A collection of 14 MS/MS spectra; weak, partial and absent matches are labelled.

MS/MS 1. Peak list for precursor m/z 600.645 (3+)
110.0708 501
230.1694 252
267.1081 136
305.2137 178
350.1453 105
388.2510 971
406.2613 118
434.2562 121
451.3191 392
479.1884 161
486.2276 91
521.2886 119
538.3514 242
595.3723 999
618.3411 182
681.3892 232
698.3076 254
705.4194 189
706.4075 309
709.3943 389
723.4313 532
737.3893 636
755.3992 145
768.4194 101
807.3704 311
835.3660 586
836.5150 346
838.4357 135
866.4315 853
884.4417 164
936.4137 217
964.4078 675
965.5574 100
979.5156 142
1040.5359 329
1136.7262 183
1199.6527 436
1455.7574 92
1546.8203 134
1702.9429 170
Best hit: (+304.21)-T(+79.97)PDHEIQGSK(+304.21)
Confidence: 0.95
Calculated monoisotopic mass: 1798.9112 Da; Matched intensity: 65%; Species: Mus musculus
Fragment ions: 110.0708 -> H immonium | 267.1081 -> int. HE | 305.2137 -> tag ion | 350.1453 -> int. PDH | 451.3191 -> y1 | 479.1884 -> int. PDHE | 486.2276 -> b1 | 538.3514 -> y2 | 595.3723 -> y3 | 698.3076 -> b3 | 705.4194 -> y4-18 | 706.4075 -> y4-17 | 723.4313 -> y4 | 737.3893 -> b4-98 | 807.3704 -> a4 | 835.3660 -> b4 | 836.5150 -> y5 | 866.4315 -> b5-98 | 936.4137 -> a5 | 964.4078 -> b5 | 965.5574 -> y6 | 979.5156 -> b6-98

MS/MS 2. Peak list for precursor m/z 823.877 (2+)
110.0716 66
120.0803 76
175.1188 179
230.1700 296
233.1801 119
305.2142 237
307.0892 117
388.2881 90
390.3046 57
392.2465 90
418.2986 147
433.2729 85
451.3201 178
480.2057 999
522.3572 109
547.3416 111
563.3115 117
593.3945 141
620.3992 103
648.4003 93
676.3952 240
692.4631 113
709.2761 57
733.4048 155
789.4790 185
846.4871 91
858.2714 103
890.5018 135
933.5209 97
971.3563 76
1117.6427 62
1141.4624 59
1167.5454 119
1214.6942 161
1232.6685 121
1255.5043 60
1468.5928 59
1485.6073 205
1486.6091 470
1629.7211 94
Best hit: [+304.2071]-SNGLIC[+45.9877]GGN[+0.9840]GVC[+45.9877]R
Confidence: 0.90
Species: Mus musculus
Fragment ions: 175.1188 -> y1 | 305.2142 -> tag ion | 307.0892 -> y2-17 | 392.2465 -> b1 | 480.2057 -> y4 | 563.3115 -> b3 | 648.4003 -> a4 | 676.3952 -> b4 | 709.2761 -> y7 | 789.4790 -> b5 | 858.2714 -> y8 | 971.3563 -> y9 | 1141.4624 -> y11 | 1167.5454 -> b9 | 1255.5043 -> y12

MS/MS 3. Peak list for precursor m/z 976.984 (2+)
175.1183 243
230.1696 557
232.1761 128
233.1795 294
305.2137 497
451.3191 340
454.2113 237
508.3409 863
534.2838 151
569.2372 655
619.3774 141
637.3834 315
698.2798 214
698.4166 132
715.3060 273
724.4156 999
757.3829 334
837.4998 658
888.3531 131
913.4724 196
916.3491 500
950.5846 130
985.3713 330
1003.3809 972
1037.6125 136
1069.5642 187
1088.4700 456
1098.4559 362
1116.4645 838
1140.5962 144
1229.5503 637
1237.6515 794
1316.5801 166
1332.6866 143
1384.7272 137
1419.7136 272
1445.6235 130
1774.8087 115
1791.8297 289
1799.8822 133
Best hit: [+304.2071]-C[+45.9877]DEW[+31.9898]SIISEGK[+304.2071]
Confidence: 0.40
Runners-up: another sequence or form 0.60
Fragment ions: 305.2137 -> tag ion | 451.3191 -> y1 | 454.2113 -> b1 | 508.3409 -> y2 | 569.2372 -> b2 | 619.3774 -> y3-18 | 637.3834 -> y3 | 698.2798 -> b3 | 724.4156 -> y4 | 837.4998 -> y5 | 888.3531 -> a4 | 916.3491 -> b4 | 950.5846 -> y6 | 985.3713 -> b5-18 | 1003.3809 -> b5 | 1037.6125 -> y7 | 1088.4700 -> a6 | 1098.4559 -> b6-18 | 1116.4645 -> b6 | 1229.5503 -> b7 | 1316.5801 -> b8 | 1384.7272 -> y9 | 1445.6235 -> b9

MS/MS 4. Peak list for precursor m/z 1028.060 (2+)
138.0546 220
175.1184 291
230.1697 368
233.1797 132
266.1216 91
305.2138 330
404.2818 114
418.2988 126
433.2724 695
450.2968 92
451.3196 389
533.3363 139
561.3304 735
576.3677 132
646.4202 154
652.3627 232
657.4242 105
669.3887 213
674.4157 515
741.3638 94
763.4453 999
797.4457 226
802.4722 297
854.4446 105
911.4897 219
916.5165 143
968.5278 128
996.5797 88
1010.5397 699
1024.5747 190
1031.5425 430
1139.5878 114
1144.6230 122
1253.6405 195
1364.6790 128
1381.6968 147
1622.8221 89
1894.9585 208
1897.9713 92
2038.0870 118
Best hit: (+304.21)-QQIQNDLNQW(+31.99)K(+304.21)
Confidence: 0.90
Calculated monoisotopic mass: 2054.1042 Da; Matched intensity: 56%; Species: Mus musculus
Fragment ions: 305.2138 -> tag ion | 433.2724 -> b1 | 451.3196 -> y1 | 533.3363 -> a2 | 561.3304 -> b2 | 646.4202 -> a3 | 652.3627 -> y2-17 | 669.3887 -> y2 | 674.4157 -> b3 | 797.4457 -> y3 | 802.4722 -> b4 | 911.4897 -> y4 | 916.5165 -> b5 | 1024.5747 -> y5 | 1031.5425 -> b6 | 1144.6230 -> b7 | 1253.6405 -> y7 | 1364.6790 -> y8-17 | 1381.6968 -> y8

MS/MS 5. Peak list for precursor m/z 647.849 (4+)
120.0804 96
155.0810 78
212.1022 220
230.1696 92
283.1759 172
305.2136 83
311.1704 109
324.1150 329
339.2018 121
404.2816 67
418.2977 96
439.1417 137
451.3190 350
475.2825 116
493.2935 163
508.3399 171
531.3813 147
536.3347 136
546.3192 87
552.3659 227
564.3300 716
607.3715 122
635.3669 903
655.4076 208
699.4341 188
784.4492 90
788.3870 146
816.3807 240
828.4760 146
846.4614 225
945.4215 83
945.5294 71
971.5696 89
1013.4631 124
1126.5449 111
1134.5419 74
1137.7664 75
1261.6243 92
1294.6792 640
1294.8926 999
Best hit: (+304.21)-TSAAPGGVPLQPQDLEFTK(+304.21) and an aluminium ion in place of three protons (+23.958 Da), position not fixed by the fragments
Confidence: 0.90
Species: Mus musculus
Fragment ions: 120.0804 -> F immonium | 155.0810 -> int. PG | 212.1022 -> int. PGG | 305.2136 -> tag ion | 311.1704 -> int. PGGV | 339.2018 -> int. PLQ | 451.3190 -> y1 | 475.2825 -> b2-18 | 493.2935 -> b2 | 536.3347 -> a3 | 546.3192 -> b3-18 | 552.3659 -> y2 | 564.3300 -> b3 | 607.3715 -> a4 | 635.3669 -> b4 | 699.4341 -> y3 | 828.4760 -> y4 | 846.4614 -> b7 | 945.5294 -> b8

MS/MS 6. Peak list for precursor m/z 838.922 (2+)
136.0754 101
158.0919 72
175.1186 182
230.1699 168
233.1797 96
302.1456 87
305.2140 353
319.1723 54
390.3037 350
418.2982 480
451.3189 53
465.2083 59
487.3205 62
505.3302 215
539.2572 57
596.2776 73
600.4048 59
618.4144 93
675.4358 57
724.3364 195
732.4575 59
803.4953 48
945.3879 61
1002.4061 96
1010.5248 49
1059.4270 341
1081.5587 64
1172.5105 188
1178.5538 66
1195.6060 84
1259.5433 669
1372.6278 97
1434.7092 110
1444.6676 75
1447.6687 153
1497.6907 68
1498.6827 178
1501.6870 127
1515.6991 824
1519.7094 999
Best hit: [+304.2071]-ISLGGAC[+45.9877]GAGGYGSR picked at isotope +1
Confidence: 0.90
Species: Mus musculus
Fragment ions: 136.0754 -> Y immonium | 158.0919 -> y1-17 | 175.1186 -> y1 | 302.1456 -> y3-17 | 305.2140 -> tag ion | 319.1723 -> y3 | 390.3037 -> a1 | 418.2982 -> b1 | 465.2083 -> y4-17 | 487.3205 -> b2-18 | 505.3302 -> b2 | 539.2572 -> y5 | 596.2776 -> y6 | 600.4048 -> b3-18 | 618.4144 -> b3 | 675.4358 -> b4 | 724.3364 -> y8 | 732.4575 -> b5 | 803.4953 -> b6

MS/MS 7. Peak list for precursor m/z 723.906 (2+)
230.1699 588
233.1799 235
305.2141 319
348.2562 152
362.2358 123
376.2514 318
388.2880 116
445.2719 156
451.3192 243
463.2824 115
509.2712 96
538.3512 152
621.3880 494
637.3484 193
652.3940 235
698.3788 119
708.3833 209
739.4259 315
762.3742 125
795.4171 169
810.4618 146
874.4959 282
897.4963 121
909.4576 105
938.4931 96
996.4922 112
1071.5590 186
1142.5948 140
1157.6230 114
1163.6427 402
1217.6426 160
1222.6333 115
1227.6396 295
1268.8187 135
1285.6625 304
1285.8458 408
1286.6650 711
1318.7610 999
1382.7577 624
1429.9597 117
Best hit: (+304.21)-ASSSASGGSK(+304.21)
Confidence: 0.99
Calculated monoisotopic mass: 1445.7971 Da; Matched intensity: 32%; Species: Mus musculus; Specificity: one end was not made by the enzyme
Fragment ions: 305.2141 -> tag ion | 348.2562 -> a1 | 376.2514 -> b1 | 445.2719 -> b2-18 | 451.3192 -> y1 | 463.2824 -> b2 | 538.3512 -> y2 | 637.3484 -> b4 | 652.3940 -> y4 | 708.3833 -> b5 | 739.4259 -> y5 | 795.4171 -> b6 | 810.4618 -> y6 | 897.4963 -> y7 | 909.4576 -> b8 | 996.4922 -> b9 | 1071.5590 -> y9

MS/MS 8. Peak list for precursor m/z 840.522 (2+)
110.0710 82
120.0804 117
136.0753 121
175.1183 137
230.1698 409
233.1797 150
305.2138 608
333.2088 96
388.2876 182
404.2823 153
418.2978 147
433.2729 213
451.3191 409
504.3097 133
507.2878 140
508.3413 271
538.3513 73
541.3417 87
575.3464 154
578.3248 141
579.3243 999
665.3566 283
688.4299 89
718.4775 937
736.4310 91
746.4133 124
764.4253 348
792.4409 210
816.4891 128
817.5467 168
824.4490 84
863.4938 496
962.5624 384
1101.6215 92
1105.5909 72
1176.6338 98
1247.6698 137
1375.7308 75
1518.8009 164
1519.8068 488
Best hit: (+304.21)-W(+15.99)ASVVVPLGK(+304.21)
Confidence: 0.90
Calculated monoisotopic mass: 1679.0267 Da; Matched intensity: 47%
Fragment ions: 305.2138 -> tag ion | 451.3191 -> y1 | 507.2878 -> b1 | 508.3413 -> y2 | 578.3248 -> b2 | 665.3566 -> b3 | 718.4775 -> y4 | 736.4310 -> a4 | 746.4133 -> b4-18 | 764.4253 -> b4 | 817.5467 -> y5 | 863.4938 -> b5 | 962.5624 -> b6

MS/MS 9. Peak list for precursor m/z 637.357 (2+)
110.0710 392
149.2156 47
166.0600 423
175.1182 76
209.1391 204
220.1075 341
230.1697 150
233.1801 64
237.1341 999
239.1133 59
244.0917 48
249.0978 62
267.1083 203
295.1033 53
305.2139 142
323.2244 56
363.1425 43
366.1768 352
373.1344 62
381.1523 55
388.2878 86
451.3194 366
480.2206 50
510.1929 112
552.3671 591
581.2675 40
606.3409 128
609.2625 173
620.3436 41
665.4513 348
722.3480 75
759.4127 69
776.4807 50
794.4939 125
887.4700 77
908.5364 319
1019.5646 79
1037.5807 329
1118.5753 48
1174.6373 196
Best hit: VHENEITK(+304.21)
Confidence: 0.99
Calculated monoisotopic mass: 1272.6999 Da; Matched intensity: 77%; Species: Mus musculus
Fragment ions: 110.0710 -> H immonium | 209.1391 -> a2 | 237.1341 -> b2 | 239.1133 -> int. HE-28 | 244.0917 -> int. EN | 249.0978 -> int. HE-18 | 267.1083 -> int. HE | 305.2139 -> tag ion | 363.1425 -> int. HEN-18 | 366.1768 -> b3 | 373.1344 -> int. ENE | 381.1523 -> int. HEN | 451.3194 -> y1 | 480.2206 -> b4 | 510.1929 -> int. HENE | 552.3671 -> y2 | 581.2675 -> a5 | 609.2625 -> b5 | 665.4513 -> y3 | 722.3480 -> b6 | 776.4807 -> y4-18 | 794.4939 -> y4 | 908.5364 -> y5 | 1019.5646 -> y6-18 | 1037.5807 -> y6 | 1174.6373 -> y7

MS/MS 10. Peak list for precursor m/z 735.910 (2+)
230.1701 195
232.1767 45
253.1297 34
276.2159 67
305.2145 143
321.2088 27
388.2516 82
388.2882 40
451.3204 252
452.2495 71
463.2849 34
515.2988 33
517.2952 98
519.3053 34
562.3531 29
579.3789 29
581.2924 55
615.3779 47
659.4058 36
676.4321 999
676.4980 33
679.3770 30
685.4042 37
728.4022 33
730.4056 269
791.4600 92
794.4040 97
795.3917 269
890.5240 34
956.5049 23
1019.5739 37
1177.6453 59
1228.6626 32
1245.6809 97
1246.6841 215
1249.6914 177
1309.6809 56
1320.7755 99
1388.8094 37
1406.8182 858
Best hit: (+304.21)-M(+15.99)Q(+0.98)VDPQK(+304.21)
Confidence: 0.99
Calculated monoisotopic mass: 1469.8045 Da; Matched intensity: 44%; Species: Mus musculus
Fragment ions: 305.2145 -> tag ion | 451.3204 -> y1 | 452.2495 -> b1 | 517.2952 -> b2-64 | 562.3531 -> y2-17 | 579.3789 -> y2 | 581.2924 -> b2 | 659.4058 -> y3-17 | 676.4321 -> y3 | 791.4600 -> y4 | 795.3917 -> b4 | 890.5240 -> y5 | 956.5049 -> b6-64 | 1019.5739 -> y6

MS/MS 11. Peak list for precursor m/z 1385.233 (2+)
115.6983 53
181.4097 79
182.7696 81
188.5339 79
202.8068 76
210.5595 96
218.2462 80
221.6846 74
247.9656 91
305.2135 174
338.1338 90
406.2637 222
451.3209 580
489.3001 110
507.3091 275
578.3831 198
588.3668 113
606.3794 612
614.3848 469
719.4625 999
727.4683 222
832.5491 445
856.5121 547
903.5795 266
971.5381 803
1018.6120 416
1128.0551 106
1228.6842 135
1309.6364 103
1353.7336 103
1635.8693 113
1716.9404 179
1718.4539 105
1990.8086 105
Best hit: (+304.21)-TTVLLADM(+15.99)NDFGTVN(+0.98)EIYK(+304.21)
Confidence: 0.90
Calculated monoisotopic mass: 2768.4439 Da; Matched intensity: 80%; Species: Mus musculus
Fragment ions: 305.2135 -> tag ion | 406.2637 -> b1 | 451.3209 -> y1 | 489.3001 -> b2-18 | 507.3091 -> b2 | 578.3831 -> a3 | 588.3668 -> b3-18 | 606.3794 -> b3 | 614.3848 -> y2 | 719.4625 -> b4 | 727.4683 -> y3 | 832.5491 -> b5 | 856.5121 -> y4 | 903.5795 -> b6 | 971.5381 -> y5 | 1018.6120 -> b7 | 1228.6842 -> y8

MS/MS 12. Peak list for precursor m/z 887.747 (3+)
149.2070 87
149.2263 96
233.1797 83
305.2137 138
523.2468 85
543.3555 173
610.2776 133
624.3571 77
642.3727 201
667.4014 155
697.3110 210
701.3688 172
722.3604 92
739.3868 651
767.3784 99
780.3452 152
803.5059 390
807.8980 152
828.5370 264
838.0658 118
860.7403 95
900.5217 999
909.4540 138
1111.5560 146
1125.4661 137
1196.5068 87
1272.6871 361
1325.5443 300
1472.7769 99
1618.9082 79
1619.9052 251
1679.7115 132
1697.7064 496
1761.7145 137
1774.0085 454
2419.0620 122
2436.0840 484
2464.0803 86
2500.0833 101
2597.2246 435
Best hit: (+304.21)-VRPQDSIGDEASEEM(+15.99)SSSSSSR
Confidence: 0.90
Calculated monoisotopic mass: 2660.2156 Da; Matched intensity: 44%; Species: Mus musculus; Specificity: one end was not made by the enzyme
Fragment ions: 305.2137 -> tag ion | 523.2468 -> y5 | 543.3555 -> b2-17 | 610.2776 -> y6 | 697.3110 -> y7 | 701.3688 -> b10(2+) | 780.3452 -> y8-64 | 900.5217 -> b5 | 909.4540 -> b14(2+) | 1125.4661 -> y11-64 | 1196.5068 -> y12-64 | 1272.6871 -> b9 | 1325.5443 -> y13-64 | 1472.7769 -> b11 | 1697.7064 -> y17-64 | 1761.7145 -> y17

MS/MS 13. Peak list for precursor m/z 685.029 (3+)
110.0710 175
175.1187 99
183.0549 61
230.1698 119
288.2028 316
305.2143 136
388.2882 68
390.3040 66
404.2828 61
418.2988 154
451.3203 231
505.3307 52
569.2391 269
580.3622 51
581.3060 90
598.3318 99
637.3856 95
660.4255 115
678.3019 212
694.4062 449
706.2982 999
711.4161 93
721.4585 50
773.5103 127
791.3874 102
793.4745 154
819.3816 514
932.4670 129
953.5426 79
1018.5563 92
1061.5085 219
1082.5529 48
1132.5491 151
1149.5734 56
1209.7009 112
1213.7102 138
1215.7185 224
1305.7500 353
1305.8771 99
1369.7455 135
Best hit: [+304.2071]-C[+45.9877]DHLIEAQVGGEK[+304.2071]
Confidence: 0.90
Species: Mus musculus
Fragment ions: 110.0710 -> H immonium | 305.2143 -> tag ion | 451.3203 -> y1 | 569.2391 -> b2 | 580.3622 -> y2 | 637.3856 -> y3 | 678.3019 -> a3 | 694.4062 -> y4 | 706.2982 -> b3 | 791.3874 -> a4 | 793.4745 -> y5 | 819.3816 -> b4 | 932.4670 -> b5 | 1061.5085 -> b6 | 1132.5491 -> b7

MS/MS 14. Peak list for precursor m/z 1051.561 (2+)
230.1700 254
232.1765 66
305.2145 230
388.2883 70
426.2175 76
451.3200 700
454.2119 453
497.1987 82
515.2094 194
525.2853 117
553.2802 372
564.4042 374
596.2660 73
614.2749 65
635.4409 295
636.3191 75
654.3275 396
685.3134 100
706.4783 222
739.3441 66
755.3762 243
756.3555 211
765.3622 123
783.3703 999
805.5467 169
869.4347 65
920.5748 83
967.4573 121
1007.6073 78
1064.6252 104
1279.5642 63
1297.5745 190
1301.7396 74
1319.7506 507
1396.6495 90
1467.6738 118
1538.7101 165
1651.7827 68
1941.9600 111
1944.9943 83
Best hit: [+304.2071]-C[+45.9877]VTEPSAGSDVAAIK[+304.2071]
Confidence: 0.90
Species: Mus musculus
Fragment ions: 305.2145 -> tag ion | 426.2175 -> a1 | 451.3200 -> y1 | 454.2119 -> b1 | 515.2094 -> int. PSAGSD | 525.2853 -> a2 | 553.2802 -> b2 | 564.4042 -> y2 | 635.4409 -> y3 | 636.3191 -> b3-18 | 654.3275 -> b3 | 706.4783 -> y4 | 755.3762 -> a4 | 765.3622 -> b4-18 | 783.3703 -> b4 | 805.5467 -> y5 | 920.5748 -> y6 | 967.4573 -> b6 | 1007.6073 -> y7 | 1064.6252 -> y8 | 1279.5642 -> b10-18 | 1297.5745 -> b10 | 1301.7396 -> y11-18 | 1319.7506 -> y11 | 1396.6495 -> b11 | 1467.6738 -> b12 | 1538.7101 -> b13

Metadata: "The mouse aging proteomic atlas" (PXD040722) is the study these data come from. The sample comes from Mus musculus. Tissue pulverised in liquid nitrogen; whole-tissue lysate in Laemmli buffer or low-soluble fraction after SDS/water washes; S-Trap trypsin digestion, TMT16plex labelling, high-pH RP fractionation; nano-LC C18 on Orbitrap Fusion Lumos, positive DDA. enzyme=trypsin. Acquisition instrument: Orbitrap Fusion Lumos.